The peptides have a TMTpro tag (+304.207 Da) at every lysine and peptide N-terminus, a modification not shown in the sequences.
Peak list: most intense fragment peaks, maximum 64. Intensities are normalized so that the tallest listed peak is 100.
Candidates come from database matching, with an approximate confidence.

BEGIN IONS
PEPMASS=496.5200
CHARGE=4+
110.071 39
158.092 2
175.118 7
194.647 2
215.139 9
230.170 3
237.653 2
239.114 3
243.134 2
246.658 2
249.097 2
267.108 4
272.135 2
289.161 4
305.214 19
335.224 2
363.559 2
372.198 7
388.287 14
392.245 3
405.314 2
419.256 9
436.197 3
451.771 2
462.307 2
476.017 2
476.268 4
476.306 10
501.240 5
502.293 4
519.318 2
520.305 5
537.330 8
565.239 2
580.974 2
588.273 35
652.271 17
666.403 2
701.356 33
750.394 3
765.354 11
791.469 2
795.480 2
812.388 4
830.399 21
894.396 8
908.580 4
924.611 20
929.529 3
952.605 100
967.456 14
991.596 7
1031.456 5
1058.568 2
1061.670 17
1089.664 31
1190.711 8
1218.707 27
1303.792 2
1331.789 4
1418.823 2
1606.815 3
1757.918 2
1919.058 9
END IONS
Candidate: NTKHEISEM(ox)NR
Certainty: 99%
Mods: oxidation on M9; Calculated mass: 1982.0501 Da; Bonds covered: 10 of 10; Measured neutral mass: 1982.051 Da; Order taken from the database: none
Ion assignments: y1 = 175.118; y2 = 289.161; y3 = 436.197; y4 = 565.239; y5 = 652.271; y6 = 765.354; y7 = 894.396; y8 = 1031.456; b1 = 419.256; b2 = 520.305; b3 = 952.605; b4 = 1089.664; b5 = 1218.707; b6 = 1331.789; b6^2 = 666.403; b7 = 1418.823; y1-17 = 158.092; y2-17 = 272.135; y3-64 = 372.198; y4-64 = 501.240; y5-64 = 588.273; y6-64 = 701.356; y7-64 = 830.399; y8-64 = 967.456; b2-18 = 502.293; a3 = 924.611; a4 = 1061.670; a5 = 1190.711; a6 = 1303.792; int EI-28 = 215.139; int HE-28 = 239.114; int EI = 243.134; int HE-18 = 249.097; int HE = 267.108; imm H = 110.071; tag ion = 305.214

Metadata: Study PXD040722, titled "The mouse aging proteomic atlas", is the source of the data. The origin of the sample is Mus musculus. Conditions of this sample: strain: C57BL/6J; genotype: wild type; mixed in run: ages 6, 15, 24 and 30 months. Digested with trypsin. Mass spectrometer: Orbitrap Fusion Lumos.